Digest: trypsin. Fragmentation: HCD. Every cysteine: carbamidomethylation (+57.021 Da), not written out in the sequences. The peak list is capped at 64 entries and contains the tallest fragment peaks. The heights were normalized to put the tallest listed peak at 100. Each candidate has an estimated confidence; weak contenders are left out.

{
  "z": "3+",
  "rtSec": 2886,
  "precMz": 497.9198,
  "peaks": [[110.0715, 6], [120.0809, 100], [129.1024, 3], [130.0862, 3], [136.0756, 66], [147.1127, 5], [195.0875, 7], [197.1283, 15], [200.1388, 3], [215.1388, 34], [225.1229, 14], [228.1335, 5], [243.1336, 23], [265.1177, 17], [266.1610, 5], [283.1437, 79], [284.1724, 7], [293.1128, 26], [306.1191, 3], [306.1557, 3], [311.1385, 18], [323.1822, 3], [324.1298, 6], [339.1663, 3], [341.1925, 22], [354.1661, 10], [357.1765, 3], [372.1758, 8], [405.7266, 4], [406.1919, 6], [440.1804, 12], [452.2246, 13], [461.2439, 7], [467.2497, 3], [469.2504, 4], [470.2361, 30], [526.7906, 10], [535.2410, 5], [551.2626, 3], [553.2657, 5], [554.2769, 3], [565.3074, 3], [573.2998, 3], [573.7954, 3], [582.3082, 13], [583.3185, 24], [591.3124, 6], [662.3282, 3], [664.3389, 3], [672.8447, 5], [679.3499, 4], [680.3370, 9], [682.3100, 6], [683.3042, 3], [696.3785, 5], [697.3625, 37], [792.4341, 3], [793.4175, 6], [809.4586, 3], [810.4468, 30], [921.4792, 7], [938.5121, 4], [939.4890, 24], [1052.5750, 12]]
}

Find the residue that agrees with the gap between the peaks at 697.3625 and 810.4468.
The gap equals 113.0843 and corresponds to leucine or isoleucine (L/I), which has a residue mass of 113.0841.

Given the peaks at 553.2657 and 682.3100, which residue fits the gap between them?
The separation is 129.0443, consistent with glutamate (E) at residue mass 129.0426.

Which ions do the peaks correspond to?
110.0715 is H immonium | 120.0809 is F immonium | 129.1024 is y1-H2O | 130.0862 is y1-NH3 | 136.0756 is Y immonium | 147.1127 is y1 | 195.0875 is int(GH) | 200.1388 is int(LN-CO) | 215.1388 is int(EL-CO) | 225.1229 is int(EL-H2O) | 228.1335 is int(LN) | 243.1336 is int(EL) | 265.1177 is int(YE-CO) | 266.1610 is y2-H2O | 283.1437 is a2 | 284.1724 is y2 | 293.1128 is int(YE) | 311.1385 is b2 | 323.1822 is y3-H2O | 324.1298 is int(Q[Deamidated]GH) | 339.1663 is int(ELN-H2O) | 341.1925 is y3 | 354.1661 is int(ELE-H2O) | 357.1765 is int(ELN) | 372.1758 is int(ELE) | 405.7266 is y7++ | 440.1804 is b3 | 452.2246 is y4-H2O | 461.2439 is y8-H2O++ | 470.2361 is y4 | 526.7906 is y9++ | 535.2410 is int(YELE) | 553.2657 is b4 | 582.3082 is y10-H2O++ | 583.3185 is y5 | 591.3124 is y10++ | 672.8447 is y11++ | 680.3370 is y6-NH3 | 682.3100 is b5 | 697.3625 is y6 | 793.4175 is y7-NH3 | 810.4468 is y7 | 921.4792 is y8-H2O | 939.4890 is y8 | 1052.5750 is y9

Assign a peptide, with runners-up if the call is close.
1) FYELELNIQ[Deamidated]GHK | 99%

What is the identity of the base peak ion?
m/z 120.0809 is assigned as F immonium, that is, the immonium ion of phenylalanine.

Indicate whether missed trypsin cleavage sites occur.
Missed cleavages: none.